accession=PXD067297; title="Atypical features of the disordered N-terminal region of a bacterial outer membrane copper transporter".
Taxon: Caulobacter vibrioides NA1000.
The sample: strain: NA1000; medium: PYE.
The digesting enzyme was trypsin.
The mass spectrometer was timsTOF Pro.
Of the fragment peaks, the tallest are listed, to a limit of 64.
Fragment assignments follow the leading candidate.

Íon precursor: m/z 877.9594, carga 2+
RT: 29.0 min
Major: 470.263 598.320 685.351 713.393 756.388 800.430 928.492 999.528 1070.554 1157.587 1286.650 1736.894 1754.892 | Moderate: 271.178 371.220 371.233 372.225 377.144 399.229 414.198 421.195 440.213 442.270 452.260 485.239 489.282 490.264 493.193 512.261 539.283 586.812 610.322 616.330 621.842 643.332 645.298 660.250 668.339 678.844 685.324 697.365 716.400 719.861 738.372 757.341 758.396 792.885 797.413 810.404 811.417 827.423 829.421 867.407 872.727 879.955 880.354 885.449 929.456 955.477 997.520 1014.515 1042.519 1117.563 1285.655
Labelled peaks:
  616.330 y5
  713.393 y6 +P
  800.430 y7 +S
  928.492 y8 +Q
  999.528 y9 +A
  1070.554 y10 +A
  1157.587 y11 +S
  1285.655 y12 +Q
  643.332 y12 2+
  678.844 y13 2+ +A
  399.229 b4
  470.263 b5 +A
  598.320 b6 +Q
  685.351 b7 +S
  756.388 b8 +A
  827.423 b9 +A
  955.477 b10 +Q
  1042.519 b11 +S
  271.178 y2-NH3
  719.861 y14-NH3 2+
  738.372 b8-H2O
  810.404 b9-NH3
  1014.515 a11
  414.198 int. DVAQ
  539.283 int. PQEAI
Interpretation: ALDVAQSAAQSPQEAIR
Reliability: 99%
PTMs: none; Molecular formula: C73H123N23O27; Monoisotopic mass: 1753.8959 Da; Error: +4.8 ppm; Matched intensity: 59%; Backbone bonds with an ion: 9 of 16; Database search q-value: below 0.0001; Protein: DNA primase (dnaG, A0A0H3CCD7); Position in protein: 561-577; Protein's organism: Caulobacter vibrioides; Precursor neutral mass: 1753.904 Da